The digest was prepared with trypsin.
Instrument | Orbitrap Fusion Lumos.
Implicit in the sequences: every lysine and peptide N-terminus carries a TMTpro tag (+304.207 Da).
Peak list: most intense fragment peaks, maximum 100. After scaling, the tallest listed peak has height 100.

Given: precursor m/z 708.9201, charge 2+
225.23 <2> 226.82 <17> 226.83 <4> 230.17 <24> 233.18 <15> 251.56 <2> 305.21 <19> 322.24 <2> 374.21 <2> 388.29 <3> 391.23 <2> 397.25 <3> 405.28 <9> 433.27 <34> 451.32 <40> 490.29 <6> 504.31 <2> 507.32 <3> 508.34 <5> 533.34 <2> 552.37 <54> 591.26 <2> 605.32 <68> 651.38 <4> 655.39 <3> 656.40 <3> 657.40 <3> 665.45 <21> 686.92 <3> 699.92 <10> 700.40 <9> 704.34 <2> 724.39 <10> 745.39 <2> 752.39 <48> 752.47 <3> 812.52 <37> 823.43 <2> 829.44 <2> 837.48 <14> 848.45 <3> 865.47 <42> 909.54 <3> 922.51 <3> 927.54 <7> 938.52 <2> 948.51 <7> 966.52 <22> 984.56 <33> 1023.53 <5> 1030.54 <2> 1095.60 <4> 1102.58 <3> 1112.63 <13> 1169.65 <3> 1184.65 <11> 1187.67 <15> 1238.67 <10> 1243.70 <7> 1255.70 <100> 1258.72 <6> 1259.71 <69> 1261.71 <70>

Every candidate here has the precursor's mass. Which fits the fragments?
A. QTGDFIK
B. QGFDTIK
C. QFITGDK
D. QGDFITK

D, which is QGDFITK.

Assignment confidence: 0.99
Peak labels: 305.21: cleaved tag | 405.28: a1 | 433.27: b1 | 451.32: y1 | 490.29: b2 | 552.37: y2 | 605.32: b3 | 665.45: y3 | 699.92: p-H2O++ | 700.40: p-NH3++ | 724.39: a4 | 752.39: b4 | 812.52: y4 | 837.48: a5 | 848.45: b5-NH3 | 865.47: b5 | 909.54: y5-H2O | 927.54: y5 | 938.52: a6 | 948.51: b6-H2O | 966.52: b6 | 984.56: y6